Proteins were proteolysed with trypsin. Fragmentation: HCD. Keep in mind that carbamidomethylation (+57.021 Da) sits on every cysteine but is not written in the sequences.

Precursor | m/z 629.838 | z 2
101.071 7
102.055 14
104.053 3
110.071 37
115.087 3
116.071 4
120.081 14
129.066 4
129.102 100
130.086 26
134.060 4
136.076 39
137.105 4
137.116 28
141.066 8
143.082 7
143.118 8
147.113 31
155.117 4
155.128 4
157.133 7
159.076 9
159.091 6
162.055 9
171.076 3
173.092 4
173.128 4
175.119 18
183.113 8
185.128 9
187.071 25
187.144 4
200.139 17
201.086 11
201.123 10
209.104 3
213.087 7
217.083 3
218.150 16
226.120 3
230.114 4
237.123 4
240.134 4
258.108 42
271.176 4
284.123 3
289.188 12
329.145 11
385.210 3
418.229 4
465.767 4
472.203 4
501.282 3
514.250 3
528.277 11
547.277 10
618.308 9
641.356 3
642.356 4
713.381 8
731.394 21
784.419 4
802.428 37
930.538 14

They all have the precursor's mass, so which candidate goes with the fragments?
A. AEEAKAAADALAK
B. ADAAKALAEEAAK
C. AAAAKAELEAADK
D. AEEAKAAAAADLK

B, ADAAKALAEEAAK.

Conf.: 0.99
Fragment matches: 102.055 is immonium E, 115.087 is internal-AA-CO, 129.102 is y1-H2O, 130.086 is y1-NH3, 143.082 is internal-AA, 147.113 is y1, 157.133 is internal-AL-CO, 159.076 is a2, 173.092 is internal-AE-CO, 185.128 is internal-AL, 187.071 is b2, 200.139 is y2-H2O, 201.086 is internal-AE, 201.123 is y2-NH3, 218.150 is y2, 230.114 is a3, 258.108 is b3, 271.176 is y3-H2O, 289.188 is y3, 329.145 is b4, 385.210 is internal-ALAE, 418.229 is y4, 465.767 is y9++, 501.282 is y10++, 528.277 is b6, 547.277 is y5, 618.308 is y6, 641.356 is b7, 713.381 is y7-H2O, 731.394 is y7, 784.419 is y8-H2O, 802.428 is y8